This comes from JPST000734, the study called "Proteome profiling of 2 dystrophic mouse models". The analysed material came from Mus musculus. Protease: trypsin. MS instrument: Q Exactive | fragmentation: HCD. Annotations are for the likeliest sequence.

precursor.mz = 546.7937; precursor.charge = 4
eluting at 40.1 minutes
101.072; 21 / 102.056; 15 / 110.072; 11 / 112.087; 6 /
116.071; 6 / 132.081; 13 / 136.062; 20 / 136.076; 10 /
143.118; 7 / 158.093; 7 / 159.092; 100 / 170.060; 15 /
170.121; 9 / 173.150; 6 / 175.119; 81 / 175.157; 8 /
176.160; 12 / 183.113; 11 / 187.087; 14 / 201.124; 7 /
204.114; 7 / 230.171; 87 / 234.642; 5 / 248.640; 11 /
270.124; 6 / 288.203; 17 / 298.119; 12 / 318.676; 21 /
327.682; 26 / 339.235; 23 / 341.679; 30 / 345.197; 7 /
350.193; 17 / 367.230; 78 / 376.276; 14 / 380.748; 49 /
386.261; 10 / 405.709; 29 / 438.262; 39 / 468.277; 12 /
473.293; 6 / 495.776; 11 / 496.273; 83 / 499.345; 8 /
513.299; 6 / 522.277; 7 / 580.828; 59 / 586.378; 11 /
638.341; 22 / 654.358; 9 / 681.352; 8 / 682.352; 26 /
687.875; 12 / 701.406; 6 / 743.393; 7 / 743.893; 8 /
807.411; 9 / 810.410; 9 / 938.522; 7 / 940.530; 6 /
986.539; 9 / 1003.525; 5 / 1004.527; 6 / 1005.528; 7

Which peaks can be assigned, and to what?
175.12	y1 +R
380.75	y4++ +IK[TMT6plex]D
438.26	y5++ +D
495.78	y6++ +D
580.83	y8++ +GL
638.34	y9++ +N[Deamidated]
687.88	y10++ +V
367.23	b1 +[TMT6plex]-H
496.27	b2 +E
248.64	b2++
682.35	b3 +W
341.68	b3++
810.41	b4 +Q
405.71	b4++
1005.53	b13++
158.09	y1-NH3
743.39	y11-NH3++
339.24	a1
468.28	a2
654.36	a3
473.29	K[TMT6plex]D internal
586.38	DIK[TMT6plex] internal
701.41	DDIK[TMT6plex] internal
101.07	imm(Q)
102.06	imm(E)
110.07	imm(H)
112.09	imm(R-NH3)
159.09	imm(W)
230.17	whole tag
743.89	y11-NH3++ isotope

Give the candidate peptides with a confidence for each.
- [TMT6plex]-HEWQVN[Deamidated]GLDDIK[TMT6plex]DR (99%)